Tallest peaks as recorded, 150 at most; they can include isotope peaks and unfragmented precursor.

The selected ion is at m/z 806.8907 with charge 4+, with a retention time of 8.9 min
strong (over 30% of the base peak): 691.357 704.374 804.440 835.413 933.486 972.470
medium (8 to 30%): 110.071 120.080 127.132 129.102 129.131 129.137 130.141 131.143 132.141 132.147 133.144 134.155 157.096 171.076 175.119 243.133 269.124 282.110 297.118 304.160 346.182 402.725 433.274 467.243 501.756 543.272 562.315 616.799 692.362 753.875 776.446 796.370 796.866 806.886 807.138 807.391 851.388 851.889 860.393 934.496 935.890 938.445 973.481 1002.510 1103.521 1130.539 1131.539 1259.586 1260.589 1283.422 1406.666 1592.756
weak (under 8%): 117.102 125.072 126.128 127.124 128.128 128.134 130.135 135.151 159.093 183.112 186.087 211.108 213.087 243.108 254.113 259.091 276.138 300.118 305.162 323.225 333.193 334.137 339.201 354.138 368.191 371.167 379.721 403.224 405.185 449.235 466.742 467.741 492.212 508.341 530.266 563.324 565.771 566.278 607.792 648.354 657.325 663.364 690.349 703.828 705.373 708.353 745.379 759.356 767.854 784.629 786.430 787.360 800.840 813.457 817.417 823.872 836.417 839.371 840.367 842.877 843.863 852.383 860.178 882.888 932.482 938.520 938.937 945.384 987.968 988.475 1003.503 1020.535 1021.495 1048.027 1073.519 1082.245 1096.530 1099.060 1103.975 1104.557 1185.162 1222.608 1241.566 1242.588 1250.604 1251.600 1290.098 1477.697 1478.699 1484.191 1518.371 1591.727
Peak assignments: Imm-H at 110.07, Imm-F at 120.08, reporter at 126.13, reporter at 127.12, reporter at 127.13, reporter at 128.13, reporter at 128.13, int VG-28 at 129.10, reporter at 129.13, reporter at 129.14, reporter at 130.14, reporter at 130.14, reporter at 131.14, reporter at 132.14, reporter at 132.15, reporter at 133.14, reporter at 134.16, reporter at 135.15, int VG at 157.10, y1 at 175.12, int QG at 186.09, int QGG at 243.11, int EL at 243.13, int EE at 259.09, y2 at 304.16, int FEG at 334.14, b1 at 433.27, b2 at 562.32, y10^2+ at 565.77, y10^2+ isotope at 566.28, a3 at 663.36, b3 at 691.36, b3 isotope at 692.36, y12^2+ at 703.83, y6 at 704.37, y6 isotope at 705.37, y14-17^2+ at 759.36, y14^2+ at 767.85, a4 at 776.45, b4-18 at 786.43, y15-18^2+ at 787.36, y15^2+ at 796.37, y15^2+ isotope at 796.87, b4 at 804.44, y7 at 835.41, y7 isotope at 836.42, y16-18^2+ at 851.39, y16-17^2+ at 851.89, y16-17^2+ isotope at 852.38, y16^2+ at 860.39, b5 at 933.49, b5 isotope at 934.50, y18^2+ at 938.45, y8 at 972.47, y8 isotope at 973.48, y19^2+ at 987.97, y19^2+ isotope at 988.48, b6-18 at 1002.51, y9 at 1073.52, y10 at 1130.54, y10 isotope at 1131.54, a8 at 1222.61, y11-18 at 1241.57, b8 at 1250.60, b8 isotope at 1251.60, y11 at 1259.59, y11 isotope at 1260.59, y12 at 1406.67, y13 at 1477.70, y13 isotope at 1478.70, y15 at 1591.73
Putative IDs:
#1 [TMTpro]-QEELESTEVGVQGGAFEGTHMGPFVER, 99%
Modifications: a TMTpro tag on the N-terminus | Formula: C133[13C]7H215N35[15N]2O48S | Mass error: -2.5 ppm | Bonds covered: 20 of 26 | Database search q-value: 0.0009 | Protein match: EH domain-containing protein 2 (EHD2, Q9NZN4) | Protein positions: 399-425 | Organism: Homo sapiens | Precursor neutral mass: 3223.534 Da | Stretches of unproven order: S6-E8, G10-V11, G22-V25

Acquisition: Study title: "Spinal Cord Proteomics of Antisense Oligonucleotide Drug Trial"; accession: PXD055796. The sample under study is from Homo sapiens. The enzyme used for digestion was trypsin. Fragment spectra were generated by HCD and measured on Orbitrap Astral.